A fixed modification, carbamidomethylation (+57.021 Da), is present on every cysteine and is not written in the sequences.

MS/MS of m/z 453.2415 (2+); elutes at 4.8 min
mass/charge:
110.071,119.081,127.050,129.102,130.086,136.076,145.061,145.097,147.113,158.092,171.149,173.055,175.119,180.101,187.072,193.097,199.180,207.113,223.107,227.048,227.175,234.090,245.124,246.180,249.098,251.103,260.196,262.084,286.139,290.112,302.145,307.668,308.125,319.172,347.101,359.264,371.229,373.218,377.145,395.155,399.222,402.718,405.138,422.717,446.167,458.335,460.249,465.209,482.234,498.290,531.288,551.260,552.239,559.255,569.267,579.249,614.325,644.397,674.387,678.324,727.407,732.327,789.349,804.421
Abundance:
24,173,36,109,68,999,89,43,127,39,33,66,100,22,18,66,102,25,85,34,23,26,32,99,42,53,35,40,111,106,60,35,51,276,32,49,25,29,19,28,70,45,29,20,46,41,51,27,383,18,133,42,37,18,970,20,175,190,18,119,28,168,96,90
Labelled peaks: 147.113 y1 +K; 246.180 y2 +V; 359.264 y3 +I; 458.335 y4 +V; 644.397 y6 +GE; 804.421 y7 +C; 402.718 y7++; 262.084 b2 +TC; 129.102 y1-H2O; 130.086 y1-NH3; 234.090 a2
Top candidate: TCGEVIVK, high, 90%
Calculated mass: 904.4688 Da | Matched intensity: 14% | Cleavages seen: 6 of 7 | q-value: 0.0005 | Observed mass: 904.468 Da

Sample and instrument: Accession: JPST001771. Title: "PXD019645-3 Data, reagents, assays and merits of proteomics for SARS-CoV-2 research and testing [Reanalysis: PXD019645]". Recorded for this sample: material: cells. Proteins were proteolysed with trypsin. Analysis was carried out on Orbitrap Fusion Lumos.